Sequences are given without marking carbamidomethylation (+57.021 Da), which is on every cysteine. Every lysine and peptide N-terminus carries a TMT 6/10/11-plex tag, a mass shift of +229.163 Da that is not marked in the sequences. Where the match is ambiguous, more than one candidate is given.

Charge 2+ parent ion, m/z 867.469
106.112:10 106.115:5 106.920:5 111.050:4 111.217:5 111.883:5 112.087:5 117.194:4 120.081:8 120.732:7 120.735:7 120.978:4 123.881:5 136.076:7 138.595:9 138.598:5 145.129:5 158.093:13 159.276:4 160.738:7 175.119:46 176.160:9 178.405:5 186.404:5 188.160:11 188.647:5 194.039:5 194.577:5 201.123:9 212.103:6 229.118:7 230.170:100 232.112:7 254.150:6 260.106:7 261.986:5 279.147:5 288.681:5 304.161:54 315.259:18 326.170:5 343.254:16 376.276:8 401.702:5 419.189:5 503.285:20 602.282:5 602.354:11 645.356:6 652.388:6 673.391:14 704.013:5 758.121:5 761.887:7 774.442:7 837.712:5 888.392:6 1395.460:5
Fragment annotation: 175.119 y_1 +R; 304.161 y_2 +E; 419.189 y_3 +D; 645.356 y_5 +IL; 343.254 b_1 +I; 503.285 b_2 +C; 602.354 b_3 +V; 673.391 b_4 +A; 774.442 b_5 +T; 158.093 y_1-NH3; 315.259 a_1; 112.087 immonium R-NH3; 230.170 tag ion
Peptide: ICVATVTDILDER
Estimated confidence: 99%
Alternative assignments: n/a
Modified residues: only the fixed ones; Calculated mass: 1732.9232 Da; Matched intensity: 54%; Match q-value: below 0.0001; Source protein: Tumor-supressor protein (l(3)mbt, O76931); Residues the ladder does not order: V6-D8

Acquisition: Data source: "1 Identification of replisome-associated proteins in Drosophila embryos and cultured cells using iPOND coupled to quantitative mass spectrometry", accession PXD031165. Species: Drosophila melanogaster. Sample details: material: whole embryos; time: 3-5 h after egg laying (post-MZT); extract: iPOND streptavidin pull-down of EdU-labelled nascent chromatin; multiplexed conditions: EdU pulse and thymidine chase replicates. Proteolysis: trypsin. Ion dissociation was performed by HCD.